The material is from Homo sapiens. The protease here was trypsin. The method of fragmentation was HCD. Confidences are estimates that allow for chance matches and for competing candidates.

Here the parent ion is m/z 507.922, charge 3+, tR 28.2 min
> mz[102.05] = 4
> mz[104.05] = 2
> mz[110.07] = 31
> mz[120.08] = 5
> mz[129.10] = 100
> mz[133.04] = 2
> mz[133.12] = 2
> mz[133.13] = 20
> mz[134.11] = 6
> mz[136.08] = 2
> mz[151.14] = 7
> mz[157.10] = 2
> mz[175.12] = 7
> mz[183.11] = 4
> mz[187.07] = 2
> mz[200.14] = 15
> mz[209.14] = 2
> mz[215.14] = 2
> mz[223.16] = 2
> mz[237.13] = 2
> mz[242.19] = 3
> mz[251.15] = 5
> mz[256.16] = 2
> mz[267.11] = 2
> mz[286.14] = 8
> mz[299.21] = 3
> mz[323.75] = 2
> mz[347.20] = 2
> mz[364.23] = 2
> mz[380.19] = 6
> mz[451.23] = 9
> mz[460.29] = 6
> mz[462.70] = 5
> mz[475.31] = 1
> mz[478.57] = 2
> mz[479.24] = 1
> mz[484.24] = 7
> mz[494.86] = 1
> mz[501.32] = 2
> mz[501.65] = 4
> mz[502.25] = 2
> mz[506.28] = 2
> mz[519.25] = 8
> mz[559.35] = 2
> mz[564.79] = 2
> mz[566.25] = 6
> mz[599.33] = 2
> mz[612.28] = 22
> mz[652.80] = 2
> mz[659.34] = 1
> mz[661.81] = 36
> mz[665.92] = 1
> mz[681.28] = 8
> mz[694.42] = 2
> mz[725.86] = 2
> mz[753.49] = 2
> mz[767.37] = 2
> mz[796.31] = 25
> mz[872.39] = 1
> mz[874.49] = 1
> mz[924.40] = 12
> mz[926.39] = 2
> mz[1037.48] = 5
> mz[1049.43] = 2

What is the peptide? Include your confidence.
AKVGELKDDDFER
Assignment confidence: 99%

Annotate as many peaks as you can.
- y11 2+, 661.81
- y6, 796.31
- y10 2+, 612.28
- b2, 200.14
- y7, 924.40
- y3, 451.23
- int(VGE), 286.14
- y5, 681.28
- y8 2+, 519.25
- y1, 175.12
- y12 3+, 484.24
- y4, 566.25
- imm F, 120.08
- y7 2+, 462.70
- y8, 1037.48
- imm E, 102.05
- b2-NH3, 183.11
- b3, 299.21
- y12 2+, 725.86
- y11-H2O 2+, 652.80